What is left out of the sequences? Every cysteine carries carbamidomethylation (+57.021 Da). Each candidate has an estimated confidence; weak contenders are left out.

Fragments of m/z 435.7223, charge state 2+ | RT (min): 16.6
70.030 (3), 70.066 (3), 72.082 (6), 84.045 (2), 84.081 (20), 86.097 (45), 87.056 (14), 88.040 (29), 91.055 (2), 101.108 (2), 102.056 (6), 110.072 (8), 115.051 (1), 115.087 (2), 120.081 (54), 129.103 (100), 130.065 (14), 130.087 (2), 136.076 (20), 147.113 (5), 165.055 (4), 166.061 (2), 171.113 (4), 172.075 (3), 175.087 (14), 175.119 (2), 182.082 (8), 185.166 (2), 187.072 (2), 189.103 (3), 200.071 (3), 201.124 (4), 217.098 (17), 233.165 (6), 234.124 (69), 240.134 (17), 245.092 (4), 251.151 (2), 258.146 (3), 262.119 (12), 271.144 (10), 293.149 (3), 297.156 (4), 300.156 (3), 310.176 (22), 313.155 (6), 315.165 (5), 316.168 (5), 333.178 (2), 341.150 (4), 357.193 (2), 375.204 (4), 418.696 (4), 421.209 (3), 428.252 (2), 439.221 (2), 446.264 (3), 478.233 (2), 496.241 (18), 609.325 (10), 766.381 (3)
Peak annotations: imm E-H2O (84.045) | imm K-NH3 (84.081) | imm L/I (86.097) | a1 (87.056) | imm K (101.108) | imm E (102.056) | imm F (120.081) | imm Y (136.076) | int(LG) (171.113) | y1 (182.082) | int(GE) (187.072) | a2 (234.124) | int(EK-H2O) (240.134) | b2-NH3 (245.092) | int(EK) (258.146) | b2 (262.119) | y2-NH3 (293.149) | int(GEK-H2O) (297.156) | int(LGE) (300.156) | y2 (310.176) | int(GEK) (315.165) | b3-H2O (357.193) | b3 (375.204) | y3-H2O (421.209) | int(LGEK) (428.252) | y3 (439.221) | y4-H2O (478.233) | y4 (496.241) | y5 (609.325)
Proposed peptide: NFLGEKY, near certain, 99%
Calculated mass: 869.4283 Da
Mass error: +2.0 ppm
Explained intensity: 57%
Bonds covered: 5 of 6
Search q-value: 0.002
From protein: Large ribosomal subunit protein uL6 (RPL9, P32969)
Position in protein: 116-122
Organism: Homo sapiens
Neutral mass: 869.430 Da
Termini: one end was not made by the enzyme
Residues whose order the peaks leave open: N1-F2

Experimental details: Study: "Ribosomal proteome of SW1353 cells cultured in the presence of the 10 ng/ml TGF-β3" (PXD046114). Species of origin: Homo sapiens. Recorded for this sample: strain: SW1353; material: isolated ribosomes (cytoplasmic fraction); treatment: control (medium refresh); time: 3 days; medium: DMEM high glucose with 10% fetal calf serum; extract: sucrose cushion ribosome pellet. Digestion protease: trypsin. The instrument was Q Exactive HF.